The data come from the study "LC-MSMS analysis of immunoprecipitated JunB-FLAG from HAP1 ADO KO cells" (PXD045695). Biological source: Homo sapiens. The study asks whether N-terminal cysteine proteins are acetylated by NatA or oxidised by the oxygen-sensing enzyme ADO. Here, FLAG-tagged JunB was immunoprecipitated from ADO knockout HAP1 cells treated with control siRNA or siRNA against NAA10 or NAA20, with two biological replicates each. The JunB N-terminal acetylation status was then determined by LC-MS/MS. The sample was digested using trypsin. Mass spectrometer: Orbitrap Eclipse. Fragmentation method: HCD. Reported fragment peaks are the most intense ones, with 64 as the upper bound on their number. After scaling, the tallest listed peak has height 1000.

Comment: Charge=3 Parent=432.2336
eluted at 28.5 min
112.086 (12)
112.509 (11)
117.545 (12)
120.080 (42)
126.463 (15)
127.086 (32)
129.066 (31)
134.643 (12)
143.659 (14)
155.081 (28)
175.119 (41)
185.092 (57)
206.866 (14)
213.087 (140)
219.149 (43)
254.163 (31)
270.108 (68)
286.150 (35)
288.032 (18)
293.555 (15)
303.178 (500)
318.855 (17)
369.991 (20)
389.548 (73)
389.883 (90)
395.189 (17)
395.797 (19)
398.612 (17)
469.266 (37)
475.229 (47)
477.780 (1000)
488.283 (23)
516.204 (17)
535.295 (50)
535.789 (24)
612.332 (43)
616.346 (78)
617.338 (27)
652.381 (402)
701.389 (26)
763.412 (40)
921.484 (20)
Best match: AGPDPRLLGDQR
Chance of being right: 99%
Runners-up: none in contention
Modifications: none
Calculated mass: 1293.6789 Da
Mass error: +0.0 ppm
Backbone bonds with an ion: 8 of 11
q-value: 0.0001
Protein match: G1/S-specific cyclin-D3 (CCND3, P30281)
Order not fixed by the main ion series: P5-R6, G9-D10
Peak assignments:
ion	m/z
y1	175.119
y2	303.178
y4	475.229
y6	701.389
y8^2+	477.780
y9^2+	535.295
y10^3+	389.548
y11^2+	612.332
b2	129.066
y2-NH3	286.150
y8-NH3^2+	469.266
int GP-CO	127.086
int GP	155.081
int PD-CO	185.092
int PD	213.087
int PR	254.163
int GPD	270.108
int PRLLGD	652.381
R-NH3 immonium	112.086
y10^3+ 13C	389.883